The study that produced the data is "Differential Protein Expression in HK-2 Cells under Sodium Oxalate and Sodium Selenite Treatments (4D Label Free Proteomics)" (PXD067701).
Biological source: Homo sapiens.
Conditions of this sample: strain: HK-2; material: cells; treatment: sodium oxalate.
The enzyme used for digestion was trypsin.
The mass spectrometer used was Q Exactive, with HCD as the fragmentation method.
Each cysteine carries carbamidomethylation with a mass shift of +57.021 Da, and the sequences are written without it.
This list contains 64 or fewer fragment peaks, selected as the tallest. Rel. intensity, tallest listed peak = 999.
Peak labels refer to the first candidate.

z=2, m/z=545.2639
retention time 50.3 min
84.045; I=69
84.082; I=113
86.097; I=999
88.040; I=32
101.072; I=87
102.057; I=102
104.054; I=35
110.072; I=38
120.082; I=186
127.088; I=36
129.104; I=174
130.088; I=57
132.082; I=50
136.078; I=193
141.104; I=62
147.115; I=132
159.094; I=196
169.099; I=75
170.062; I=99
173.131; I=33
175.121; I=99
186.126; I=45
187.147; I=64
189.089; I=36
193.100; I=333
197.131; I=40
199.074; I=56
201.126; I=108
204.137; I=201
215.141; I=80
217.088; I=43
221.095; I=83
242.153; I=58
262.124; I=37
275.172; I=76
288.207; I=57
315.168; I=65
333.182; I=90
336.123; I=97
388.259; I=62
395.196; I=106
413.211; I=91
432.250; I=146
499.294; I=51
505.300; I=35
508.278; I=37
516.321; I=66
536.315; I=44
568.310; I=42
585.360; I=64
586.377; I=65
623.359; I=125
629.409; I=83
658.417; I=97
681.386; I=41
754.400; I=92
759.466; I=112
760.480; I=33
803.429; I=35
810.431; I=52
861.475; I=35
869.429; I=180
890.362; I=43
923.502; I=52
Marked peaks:
y1 175.12
y2 288.21
y5 623.36
y6 754.40
y7 869.43
b2 221.10
b3 336.12
a2 193.10
int. ST 189.09
Imm-L/I 86.10
Imm-D 88.04
Imm-M 104.05
Imm-F 120.08
Imm-Y 136.08
Leading candidate: GYDMSTFIR
Confidence in the match: strong, 90%
Formula: C48H72N12O15S | Monoisotopic mass: 1088.4961 Da | Error: +15.7 ppm | Explained intensity: 41% | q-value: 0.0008 | Precursor neutral mass: 1088.513 Da | Specificity: one end was not made by the enzyme | Stretches of unproven order: G1-Y2, S5-F7